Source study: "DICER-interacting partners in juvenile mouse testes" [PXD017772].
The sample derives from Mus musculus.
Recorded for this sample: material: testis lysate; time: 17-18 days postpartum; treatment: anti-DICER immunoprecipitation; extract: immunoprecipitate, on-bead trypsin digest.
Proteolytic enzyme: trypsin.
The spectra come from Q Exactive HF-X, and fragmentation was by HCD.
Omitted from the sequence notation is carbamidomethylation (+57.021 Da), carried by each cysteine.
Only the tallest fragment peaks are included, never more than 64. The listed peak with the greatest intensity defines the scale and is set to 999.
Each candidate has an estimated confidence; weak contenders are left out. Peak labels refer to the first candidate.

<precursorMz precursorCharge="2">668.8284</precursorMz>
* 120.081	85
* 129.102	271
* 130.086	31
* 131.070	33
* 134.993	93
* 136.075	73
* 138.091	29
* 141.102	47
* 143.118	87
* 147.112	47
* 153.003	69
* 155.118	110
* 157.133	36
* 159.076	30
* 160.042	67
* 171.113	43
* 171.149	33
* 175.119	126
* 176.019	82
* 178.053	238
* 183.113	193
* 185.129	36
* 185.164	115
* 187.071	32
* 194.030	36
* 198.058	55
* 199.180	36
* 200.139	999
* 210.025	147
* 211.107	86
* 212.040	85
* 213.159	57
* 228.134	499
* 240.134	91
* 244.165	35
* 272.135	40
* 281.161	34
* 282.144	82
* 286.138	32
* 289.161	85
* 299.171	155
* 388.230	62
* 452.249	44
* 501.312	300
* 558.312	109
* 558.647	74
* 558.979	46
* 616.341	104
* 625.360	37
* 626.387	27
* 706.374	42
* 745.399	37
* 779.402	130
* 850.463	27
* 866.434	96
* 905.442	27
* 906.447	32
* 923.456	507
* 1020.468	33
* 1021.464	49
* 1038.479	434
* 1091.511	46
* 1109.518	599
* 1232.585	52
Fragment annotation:
175.119,y1 +R
289.161,y2 +N
388.230,y3 +V
501.312,y4 +L
616.341,y5 +D
779.402,y6 +Y
866.434,y7 +S
923.456,y8 +G
1038.479,y9 +N[Deamidated]
1109.518,y10 +A
228.134,b2 +NL
299.171,b3 +A
272.135,y2-17
905.442,y8-18
1020.468,y9-18
1021.464,y9-17
1091.511,y10-18
211.107,b2-17
281.161,b3-18
282.144,b3-17
200.139,a2
157.133,LA-28 internal
159.076,AN[Deamidated]-28 internal
185.129,LA internal
185.164,LV-28 internal
187.071,AN[Deamidated] internal
213.159,LV internal
136.075,imm Y
Best match: NLAN[Deamidated]GSYDLVNR
ID confidence: firm
Mods: deamidation on N4; Bond coverage: 10 of 11; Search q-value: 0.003; Taxon: Mus musculus; Neutral mass: 1335.642 Da; Stretches of unproven order: N1-L2